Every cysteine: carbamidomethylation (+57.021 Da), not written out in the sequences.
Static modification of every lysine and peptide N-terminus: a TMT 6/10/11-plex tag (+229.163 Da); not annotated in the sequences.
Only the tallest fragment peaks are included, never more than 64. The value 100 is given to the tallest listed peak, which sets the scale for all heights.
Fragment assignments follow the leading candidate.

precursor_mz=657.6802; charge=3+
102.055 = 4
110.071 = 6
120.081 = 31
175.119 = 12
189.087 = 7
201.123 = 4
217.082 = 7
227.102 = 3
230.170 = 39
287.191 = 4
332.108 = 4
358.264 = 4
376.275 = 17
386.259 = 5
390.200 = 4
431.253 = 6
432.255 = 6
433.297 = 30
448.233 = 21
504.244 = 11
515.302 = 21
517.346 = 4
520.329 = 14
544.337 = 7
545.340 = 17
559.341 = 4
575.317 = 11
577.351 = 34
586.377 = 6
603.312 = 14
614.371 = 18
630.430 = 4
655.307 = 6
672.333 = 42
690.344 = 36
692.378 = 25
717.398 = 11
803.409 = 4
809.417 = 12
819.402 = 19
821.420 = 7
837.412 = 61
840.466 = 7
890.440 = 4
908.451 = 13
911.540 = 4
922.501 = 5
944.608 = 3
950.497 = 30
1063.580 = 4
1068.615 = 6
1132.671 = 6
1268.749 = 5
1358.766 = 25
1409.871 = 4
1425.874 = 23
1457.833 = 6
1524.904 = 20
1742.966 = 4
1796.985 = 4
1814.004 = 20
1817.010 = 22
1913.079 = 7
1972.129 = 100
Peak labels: 376.275 -> y1 +K | 433.297 -> y2 +G | 520.329 -> y3 +S | 577.351 -> y4 +G | 692.378 -> y5 +D | 821.420 -> y6 +E | 908.451 -> y7 +S | 390.200 -> b1 +C | 504.244 -> b2 +N | 603.312 -> b3 +V | 690.344 -> b4 +S | 837.412 -> b5 +F | 950.497 -> b6 +L | 1063.580 -> b7 +L | 358.264 -> y1-H2O | 559.341 -> y4-H2O | 803.409 -> y6-H2O | 890.440 -> y7-H2O | 672.333 -> b4-H2O | 819.402 -> b5-H2O | 575.317 -> a3 | 809.417 -> a5 | 922.501 -> a6 | 189.087 -> int(SE-CO) | 201.123 -> int(LS) | 217.082 -> int(SE) | 332.108 -> int(SED) | 102.055 -> immonium E | 120.081 -> immonium F | 230.170 -> tag ion
Peptide matches:
  CNVSFLLSEDGSGK | 99%
Mods: only the fixed ones; Formula: C79[13C]8H141N19[15N]2O28S; Theoretical neutral mass: 1970.0185 Da; Share of listed intensity explained: 54%; Backbone bonds with an ion: 13 of 13; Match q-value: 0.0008; Observed mass: 1970.019 Da; Stretches of unproven order: none

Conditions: The sample derives from Homo sapiens. Conditions of this sample: material: esophageal biopsy; multiplexed: Barrett's esophagus, paired adjacent normal and non-Barrett's control biopsies. Proteolysis: trypsin. Mass spectrometer: Q Exactive HF-X. Fragments with a clear isotope pattern were recalculated as singly charged ions.